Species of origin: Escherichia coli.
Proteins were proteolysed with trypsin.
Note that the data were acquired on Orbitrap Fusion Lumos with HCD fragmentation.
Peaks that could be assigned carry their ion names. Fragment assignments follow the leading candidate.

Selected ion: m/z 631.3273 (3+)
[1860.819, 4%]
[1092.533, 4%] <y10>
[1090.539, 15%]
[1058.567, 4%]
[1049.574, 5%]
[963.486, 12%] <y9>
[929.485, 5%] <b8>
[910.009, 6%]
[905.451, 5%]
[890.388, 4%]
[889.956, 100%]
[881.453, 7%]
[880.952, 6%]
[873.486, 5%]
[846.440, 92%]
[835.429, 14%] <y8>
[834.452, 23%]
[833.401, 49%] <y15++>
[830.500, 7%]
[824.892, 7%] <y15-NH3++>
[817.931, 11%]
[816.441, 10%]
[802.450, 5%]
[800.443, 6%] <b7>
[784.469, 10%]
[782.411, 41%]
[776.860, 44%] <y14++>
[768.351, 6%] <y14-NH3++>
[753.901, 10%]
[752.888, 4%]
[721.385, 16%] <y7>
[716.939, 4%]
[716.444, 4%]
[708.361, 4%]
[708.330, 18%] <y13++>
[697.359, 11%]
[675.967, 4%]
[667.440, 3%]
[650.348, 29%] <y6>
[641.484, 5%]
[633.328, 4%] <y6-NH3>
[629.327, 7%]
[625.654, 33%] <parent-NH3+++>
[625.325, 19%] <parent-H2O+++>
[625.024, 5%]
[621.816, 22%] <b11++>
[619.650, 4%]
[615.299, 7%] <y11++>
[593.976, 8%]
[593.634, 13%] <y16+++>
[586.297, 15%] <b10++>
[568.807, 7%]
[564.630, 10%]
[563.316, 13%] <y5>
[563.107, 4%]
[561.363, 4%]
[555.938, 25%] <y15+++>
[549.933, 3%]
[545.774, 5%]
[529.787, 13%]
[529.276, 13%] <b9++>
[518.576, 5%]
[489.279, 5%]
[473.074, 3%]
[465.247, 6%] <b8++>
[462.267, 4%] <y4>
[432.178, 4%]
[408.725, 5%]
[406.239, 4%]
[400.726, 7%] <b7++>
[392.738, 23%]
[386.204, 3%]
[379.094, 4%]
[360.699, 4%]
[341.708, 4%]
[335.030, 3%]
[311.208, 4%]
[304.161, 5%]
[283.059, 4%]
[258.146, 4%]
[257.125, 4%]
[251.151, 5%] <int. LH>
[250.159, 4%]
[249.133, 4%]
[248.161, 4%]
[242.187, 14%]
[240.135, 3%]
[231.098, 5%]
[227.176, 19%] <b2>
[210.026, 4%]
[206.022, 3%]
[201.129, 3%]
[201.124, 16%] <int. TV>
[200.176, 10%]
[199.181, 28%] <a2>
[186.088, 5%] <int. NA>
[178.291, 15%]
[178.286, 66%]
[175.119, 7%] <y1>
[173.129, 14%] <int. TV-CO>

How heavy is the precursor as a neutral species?
In daltons, 1890.960, from (m/z − 1.00728) × 3.

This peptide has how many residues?
Peptide length = 17 residues.

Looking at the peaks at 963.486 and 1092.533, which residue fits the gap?
The gap is 129.047, which matches glutamate (E), residue mass 129.043.

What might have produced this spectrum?
1. LILHADHEQNASTSTVR (confidence 0.99)